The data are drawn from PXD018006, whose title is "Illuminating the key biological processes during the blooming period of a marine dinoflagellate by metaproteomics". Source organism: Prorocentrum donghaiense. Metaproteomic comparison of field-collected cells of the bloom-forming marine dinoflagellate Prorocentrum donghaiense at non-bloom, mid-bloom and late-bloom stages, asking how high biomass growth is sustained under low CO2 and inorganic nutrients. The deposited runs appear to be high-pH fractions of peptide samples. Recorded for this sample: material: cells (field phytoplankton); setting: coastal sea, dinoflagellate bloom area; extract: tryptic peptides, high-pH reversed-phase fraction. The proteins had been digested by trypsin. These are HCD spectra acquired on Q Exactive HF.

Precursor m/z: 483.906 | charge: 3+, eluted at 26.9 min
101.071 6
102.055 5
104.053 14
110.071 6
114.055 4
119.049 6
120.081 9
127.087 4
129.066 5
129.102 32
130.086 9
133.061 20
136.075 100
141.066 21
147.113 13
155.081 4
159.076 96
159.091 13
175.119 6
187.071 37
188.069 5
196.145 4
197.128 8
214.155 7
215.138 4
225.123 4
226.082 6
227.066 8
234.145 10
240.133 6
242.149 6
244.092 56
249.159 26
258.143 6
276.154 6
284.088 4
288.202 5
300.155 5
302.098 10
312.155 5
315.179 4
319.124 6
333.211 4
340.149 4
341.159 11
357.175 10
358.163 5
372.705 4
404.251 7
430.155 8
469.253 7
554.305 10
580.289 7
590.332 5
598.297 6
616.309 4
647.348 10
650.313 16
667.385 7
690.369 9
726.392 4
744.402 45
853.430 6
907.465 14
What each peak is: Imm-Q (101.07), Imm-E (102.06), internal PG-CO (127.09), y1-H2O (129.10), y1-NH3 (130.09), Imm-Y (136.08), y1 (147.11), internal PG (155.08), a2 (159.08), Imm-W (159.09), b2 (187.07), internal QI-CO (214.16), internal QI (242.15), internal DQ (244.09), y2-H2O (258.14), y2 (276.15), b3-H2O (284.09), b3 (302.10), internal WK (315.18), internal PGW (341.16), internal DQI (357.18), y6++ (372.71), y3 (404.25), b4 (430.16), internal PGWK (469.25), y4 (590.33), internal PGWKE (598.30), y5 (647.35), y6-H2O (726.39), y6 (744.40), y7 (907.47)
Interpretation: DADQIYPGWKEK (prob. 0.99)
PTMs: none
Formula: C66H96N16O21
Theoretical neutral mass: 1448.6936 Da
Matched intensity: 68%
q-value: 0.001
Precursor neutral mass: 1448.696 Da
Order taken from the database: D1-A2